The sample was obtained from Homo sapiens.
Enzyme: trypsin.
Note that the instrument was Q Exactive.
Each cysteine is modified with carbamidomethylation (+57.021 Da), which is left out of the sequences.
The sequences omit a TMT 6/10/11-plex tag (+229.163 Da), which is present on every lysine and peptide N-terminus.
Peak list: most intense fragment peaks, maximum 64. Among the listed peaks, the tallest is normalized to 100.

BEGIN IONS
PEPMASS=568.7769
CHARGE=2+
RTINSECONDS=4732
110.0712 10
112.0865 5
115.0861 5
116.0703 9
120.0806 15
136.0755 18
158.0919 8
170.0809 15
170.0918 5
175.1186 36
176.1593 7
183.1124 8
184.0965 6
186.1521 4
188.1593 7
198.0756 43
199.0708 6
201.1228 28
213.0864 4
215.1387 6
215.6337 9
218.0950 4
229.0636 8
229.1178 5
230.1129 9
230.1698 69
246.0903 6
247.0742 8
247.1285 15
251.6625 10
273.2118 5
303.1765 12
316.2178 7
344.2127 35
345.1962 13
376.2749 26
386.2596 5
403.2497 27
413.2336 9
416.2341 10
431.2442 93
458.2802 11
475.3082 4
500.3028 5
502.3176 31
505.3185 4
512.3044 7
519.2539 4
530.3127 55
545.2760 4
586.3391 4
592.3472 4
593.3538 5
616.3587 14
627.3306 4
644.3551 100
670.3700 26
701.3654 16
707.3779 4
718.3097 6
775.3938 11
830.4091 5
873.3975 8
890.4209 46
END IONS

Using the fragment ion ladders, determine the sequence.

The neutral mass of the precursor (m/z 568.7769, 2+) is 1135.539 Da.

b ions: N-terminus first, starting mass one proton (1.007):
b1 344.2127: +343.2054 = N with the terminal +229.16
b2 431.2442: +87.0315 = S
b3 530.3127: +99.0685 = V
b4 644.3551: +114.0424 = N
b5 775.3938: +131.0387 = M
b6 890.4209: +115.0271 = D
Between the last b ion and the whole peptide (MH+ - H2O): 228.12 = maybe D + L/I, or E + V; order not shown

From these steps alone: NSVNMD<gap 228.12>.

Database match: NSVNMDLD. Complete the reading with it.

228.12: LD, 228.111 by calculation
The whole peptide comes to 1135.538 Da, against 1135.539 measured.

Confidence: very high, 98%
Peak assignments: NM-CO internal 218.0950; y2-H2O+ 229.1178; whole tag 230.1698; NM internal 246.0903; MD internal 247.0742; y2+ 247.1285; a1+ 316.2178; b1+ 344.2127; a2+ 403.2497; b2-H2O+ 413.2336; b2+ 431.2442; a3+ 502.3176; b3-H2O+ 512.3044; b3+ 530.3127; a4+ 616.3587; b4-NH3+ 627.3306; b4+ 644.3551; b5+ 775.3938; b6-NH3+ 873.3975; b6+ 890.4209